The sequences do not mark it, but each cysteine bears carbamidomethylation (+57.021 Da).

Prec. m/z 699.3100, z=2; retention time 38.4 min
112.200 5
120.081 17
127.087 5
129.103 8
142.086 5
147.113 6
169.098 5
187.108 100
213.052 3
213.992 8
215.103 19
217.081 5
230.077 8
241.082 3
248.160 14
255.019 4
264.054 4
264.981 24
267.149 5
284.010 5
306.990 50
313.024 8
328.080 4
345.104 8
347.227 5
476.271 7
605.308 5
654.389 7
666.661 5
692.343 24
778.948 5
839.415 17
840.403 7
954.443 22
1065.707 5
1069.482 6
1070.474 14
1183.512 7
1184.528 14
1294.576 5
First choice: DVNDDFSEEVTK (secure, 99%)
Calculated mass: 1396.5994 Da | Mass error: +4.3 ppm | Explained intensity: 58% | Precursor neutral mass: 1396.605 Da | Stretches of unproven order: D1-V2
Fragment assignments:
112.200 5 ?
120.081 17 imm F
127.087 5 ?
129.103 8 y1-H2O
142.086 5 ?
147.113 6 y1
169.098 5 ?
187.108 100 a2
213.052 3 ?
213.992 8 ?
215.103 19 b2
217.081 5 int SE
230.077 8 int ND
241.082 3 ?
248.160 14 y2
255.019 4 ?
264.054 4 ?
264.981 24 ?
267.149 5 ?
284.010 5 ?
306.990 50 ?
313.024 8 ?
328.080 4 ?
345.104 8 int NDD
347.227 5 y3
476.271 7 y4
605.308 5 y5
654.389 7 ?
666.661 5 ?
692.343 24 y6
778.948 5 ?
839.415 17 y7
840.403 7 ?
954.443 22 y8
1065.707 5 ?
1069.482 6 y9
1070.474 14 ?
1183.512 7 y10
1184.528 14 ?
1294.576 5 ?

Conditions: The sample originates from Homo sapiens. The peptide ions were fragmented by HCD.